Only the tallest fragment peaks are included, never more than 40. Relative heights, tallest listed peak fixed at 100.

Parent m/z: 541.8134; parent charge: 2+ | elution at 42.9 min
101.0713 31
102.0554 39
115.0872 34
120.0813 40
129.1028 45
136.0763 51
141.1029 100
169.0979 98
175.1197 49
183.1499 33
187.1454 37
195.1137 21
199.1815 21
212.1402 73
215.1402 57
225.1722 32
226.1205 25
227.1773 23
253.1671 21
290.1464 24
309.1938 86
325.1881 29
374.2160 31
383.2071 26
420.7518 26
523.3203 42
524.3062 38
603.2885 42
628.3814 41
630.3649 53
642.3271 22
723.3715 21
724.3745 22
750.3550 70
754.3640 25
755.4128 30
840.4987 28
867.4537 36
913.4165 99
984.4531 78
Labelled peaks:
y7+ 630.3649
y9+ +PL 840.4987
y9++ 420.7518
b5+ 524.3062
y1-H2O+ 129.1028
a1+ 102.0554
a2+ 215.1402
Proposed peptide: EIPLAGLGANK, probability 50%; else other, probability 50%
Neutral mass: 1081.612 Da

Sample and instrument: Source species: Saccharomyces cerevisiae. Recorded for this sample: material: mitochondria; method: Orbitrap Exploris 480, DDA positive mode. Cleaved with trypsin.